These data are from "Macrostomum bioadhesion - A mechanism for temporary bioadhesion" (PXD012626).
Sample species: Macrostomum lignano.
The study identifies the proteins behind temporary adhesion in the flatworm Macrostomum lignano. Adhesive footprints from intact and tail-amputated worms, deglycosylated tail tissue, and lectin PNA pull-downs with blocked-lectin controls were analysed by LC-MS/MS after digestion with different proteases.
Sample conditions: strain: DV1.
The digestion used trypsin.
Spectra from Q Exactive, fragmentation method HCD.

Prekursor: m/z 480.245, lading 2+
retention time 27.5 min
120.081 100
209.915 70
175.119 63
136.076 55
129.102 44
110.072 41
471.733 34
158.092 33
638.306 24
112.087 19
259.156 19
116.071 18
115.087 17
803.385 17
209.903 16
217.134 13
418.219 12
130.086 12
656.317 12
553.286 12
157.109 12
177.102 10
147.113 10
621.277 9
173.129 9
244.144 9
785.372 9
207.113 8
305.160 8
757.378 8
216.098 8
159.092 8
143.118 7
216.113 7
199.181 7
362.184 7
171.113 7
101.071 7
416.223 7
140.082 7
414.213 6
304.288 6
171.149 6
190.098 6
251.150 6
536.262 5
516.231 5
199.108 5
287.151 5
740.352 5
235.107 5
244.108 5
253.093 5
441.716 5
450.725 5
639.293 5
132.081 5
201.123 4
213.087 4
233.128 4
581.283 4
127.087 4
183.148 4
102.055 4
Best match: RFNYGFR, 99%
PTMs: none
Monoisotopic mass: 958.4773 Da
Order taken from the database: none
Peaks accounted for:
  112.087 Imm-R-NH3
  120.081 Imm-F
  136.076 Imm-Y
  157.109 y1-H2O
  158.092 y1-NH3
  175.119 y1
  287.151 b2-NH3
  305.160 y2-NH3
  362.184 y3-NH3
  418.219 b3
  471.733 parent-NH3++
  553.286 a4
  581.283 b4
  621.277 b5-NH3
  638.306 b5
  639.293 y5-NH3
  656.317 y5
  757.378 a6
  785.372 b6
  803.385 y6